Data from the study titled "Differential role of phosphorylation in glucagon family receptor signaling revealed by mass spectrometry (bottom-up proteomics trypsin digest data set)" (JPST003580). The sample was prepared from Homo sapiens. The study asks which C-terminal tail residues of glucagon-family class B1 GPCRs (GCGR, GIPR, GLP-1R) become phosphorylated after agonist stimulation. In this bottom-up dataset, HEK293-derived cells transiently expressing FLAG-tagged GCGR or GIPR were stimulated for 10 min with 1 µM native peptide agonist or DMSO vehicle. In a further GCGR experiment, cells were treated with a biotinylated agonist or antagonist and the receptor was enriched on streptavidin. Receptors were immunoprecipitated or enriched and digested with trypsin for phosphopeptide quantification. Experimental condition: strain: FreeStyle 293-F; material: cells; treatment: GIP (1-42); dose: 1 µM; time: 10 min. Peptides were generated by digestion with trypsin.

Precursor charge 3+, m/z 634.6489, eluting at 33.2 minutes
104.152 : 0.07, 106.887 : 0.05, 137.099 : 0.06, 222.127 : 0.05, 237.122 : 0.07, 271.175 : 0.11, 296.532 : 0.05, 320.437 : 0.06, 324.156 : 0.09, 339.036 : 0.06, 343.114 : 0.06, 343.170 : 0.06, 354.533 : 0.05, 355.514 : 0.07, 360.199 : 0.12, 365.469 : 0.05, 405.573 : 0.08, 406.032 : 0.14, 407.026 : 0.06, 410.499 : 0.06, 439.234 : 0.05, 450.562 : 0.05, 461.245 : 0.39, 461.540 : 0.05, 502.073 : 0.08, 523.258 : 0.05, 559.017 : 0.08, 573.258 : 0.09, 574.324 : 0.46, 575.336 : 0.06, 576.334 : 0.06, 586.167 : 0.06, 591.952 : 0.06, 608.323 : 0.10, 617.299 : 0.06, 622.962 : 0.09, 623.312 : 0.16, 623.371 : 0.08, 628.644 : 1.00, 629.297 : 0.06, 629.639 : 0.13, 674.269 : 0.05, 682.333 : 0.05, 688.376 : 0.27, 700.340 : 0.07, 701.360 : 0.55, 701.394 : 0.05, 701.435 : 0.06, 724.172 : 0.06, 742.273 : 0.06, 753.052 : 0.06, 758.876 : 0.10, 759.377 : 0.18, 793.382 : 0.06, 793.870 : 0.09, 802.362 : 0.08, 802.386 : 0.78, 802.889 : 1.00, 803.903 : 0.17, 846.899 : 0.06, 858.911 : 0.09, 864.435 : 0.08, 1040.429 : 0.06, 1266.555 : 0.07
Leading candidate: [Carbamidomethyl]-QISDGEREELNLTANR (likely, 70%)
Neutral mass: 1900.925 Da
What each peak is: {"360.199": "y3", "461.245": "y4", "574.324": "y5", "688.376": "y6", "608.323": "y10++", "701.360": "y12++", "758.876": "y13++", "802.386": "y14++", "343.170": "y3-NH3", "793.382": "y14-H2O++", "793.870": "y14-NH3++", "271.175": "a2", "628.644": "prec-H2O+++", "759.377": "y13++ 13C", "802.889": "y14++ 13C"}